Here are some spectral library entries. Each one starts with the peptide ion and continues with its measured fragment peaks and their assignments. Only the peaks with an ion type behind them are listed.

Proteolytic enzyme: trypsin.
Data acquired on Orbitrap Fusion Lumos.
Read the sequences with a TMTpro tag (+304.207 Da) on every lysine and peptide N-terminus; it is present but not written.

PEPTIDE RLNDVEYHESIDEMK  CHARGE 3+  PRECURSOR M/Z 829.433
110.071 ... 27 <immonium H>,
229.120 ... 10 <int VE>,
305.215 ... 10 <intact tag>,
402.239 ... 19 <b4++>,
451.319 ... 100 <y1>,
516.294 ... 31 <b6++>,
582.359 ... 26 <y2>,
597.827 ... 23 <b7++>,
666.354 ... 38 <b8++>,
711.402 ... 30 <y3>,
730.873 ... 57 <b9++>,
765.386 ... 25 <b10-H2O++>,
774.387 ... 39 <b10++>,
803.473 ... 26 <b4>,
826.426 ... 44 <y4>,
939.503 ... 23 <y5>,
1026.545 ... 30 <y6>,
1031.582 ... 29 <b6>,
1155.585 ... 15 <y7>,
1194.638 ... 28 <b7>
Confidence: very high

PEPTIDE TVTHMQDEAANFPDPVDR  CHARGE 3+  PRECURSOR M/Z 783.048
110.071 ... 21 <immonium H>,
120.080 ... 1 <immonium F>,
175.119 ... 14 <y1>,
244.092 ... 2 <int QD>,
269.106 ... 2 <int HM>,
273.119 ... 2 <y2-NH3>,
290.145 ... 2 <y2>,
312.155 ... 2 <int DPV>,
363.216 ... 9 <b4-H2O++>,
372.222 ... 32 <b4++>,
373.135 ... 2 <int QDE>,
375.132 ... 3 <int MQD>,
406.262 ... 5 <b1>,
437.742 ... 9 <b5++>,
469.240 ... 5 <y4-NH3>,
486.266 ... 100 <y4>,
501.771 ... 14 <b6++>,
505.330 ... 11 <b2>,
550.773 ... 4 <b7-NH3++>,
559.285 ... 35 <b7++>,
588.367 ... 10 <b3-H2O>,
606.378 ... 40 <b3>,
623.806 ... 30 <b8++>,
659.324 ... 22 <b9++>,
694.842 ... 9 <b10++>,
698.345 ... 18 <y6>,
715.442 ... 4 <a4>,
725.425 ... 2 <b4-H2O>,
743.356 ... 2 <b11-NH3++>,
743.436 ... 17 <b4>,
751.864 ... 9 <b11++>,
825.399 ... 2 <b12++>,
825.898 ... 3 <b12++ M+1>,
845.414 ... 8 <y7>,
874.477 ... 4 <b5>,
942.424 ... 2 <y8-NH3>,
959.456 ... 11 <y8>,
1030.492 ... 11 <y9>,
1101.529 ... 8 <y10>,
1117.567 ... 2 <b7>,
1212.559 ... 2 <y11-H2O>,
1230.574 ... 6 <y11>,
1246.612 ... 1 <b8>,
1317.651 ... 1 <b9>,
1345.599 ... 6 <y12>,
1346.602 ... 8 <y12 M+1>,
1455.647 ... 1 <y13-H2O>,
1456.637 ... 4 <y13-NH3>,
1473.654 ... 4 <y13>,
1474.660 ... 5 <y13 M+1>,
1604.695 ... 3 <y14>,
1605.706 ... 3 <y14 M+1>
Confidence: very high

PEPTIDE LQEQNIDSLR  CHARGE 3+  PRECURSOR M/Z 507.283
305.214 ... 51 <intact tag>,
375.234 ... 47 <y3>,
390.304 ... 17 <a1>,
418.298 ... 100 <b1>,
490.261 ... 65 <y4>,
546.357 ... 61 <b2>,
603.346 ... 26 <y5>,
647.406 ... 8 <a3>,
675.402 ... 28 <b3>,
700.365 ... 11 <y6-NH3>,
717.387 ... 45 <y6>
Confidence: very high

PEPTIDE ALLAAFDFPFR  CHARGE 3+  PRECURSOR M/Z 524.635
120.080 ... 47 <immonium F>,
175.118 ... 12 <y1>,
191.117 ... 9 <int AF-CO>,
210.123 ... 2 <y3++>,
217.133 ... 6 <int FP-CO>,
219.112 ... 4 <int AF>,
235.107 ... 4 <int FD-CO>,
245.128 ... 7 <int FP>,
263.102 ... 10 <int FD>,
305.159 ... 5 <y2-NH3>,
305.214 ... 3 <intact tag>,
322.186 ... 4 <y2>,
334.138 ... 6 <int AFD>,
348.255 ... 6 <a1>,
376.251 ... 47 <b1>,
402.212 ... 25 <y3-NH3>,
405.176 ... 1 <int AAFD>,
419.239 ... 37 <y3>,
461.339 ... 9 <a2>,
489.335 ... 100 <b2>,
548.296 ... 2 <y4-H2O>,
549.280 ... 7 <y4-NH3>,
566.307 ... 87 <y4>,
574.423 ... 7 <a3>,
602.419 ... 88 <b3>,
663.322 ... 2 <y5-H2O>,
673.456 ... 51 <b4>,
681.333 ... 39 <y5>,
716.496 ... 1 <a5>,
744.492 ... 19 <b5>,
810.391 ... 2 <y6-H2O>,
828.401 ... 23 <y6>,
899.438 ... 16 <y7>,
970.474 ... 8 <y8>,
1006.587 ... 1 <b7>
Confidence: very high

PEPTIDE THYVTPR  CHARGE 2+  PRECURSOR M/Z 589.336
175.119 ... 67 <y1>,
255.144 ... 61 <y2-NH3>,
272.170 ... 27 <y2>,
305.214 ... 22 <intact tag>,
403.229 ... 34 <b4++>,
406.262 ... 46 <b1>,
444.747 ... 49 <b5-H2O++>,
501.242 ... 23 <int HYVT>,
515.326 ... 23 <a2>,
543.320 ... 100 <b2>,
635.351 ... 28 <y5>,
678.388 ... 33 <a3>,
706.385 ... 47 <b3>,
772.405 ... 53 <y6>,
805.456 ... 53 <b4>,
906.500 ... 40 <b5>
Confidence: very high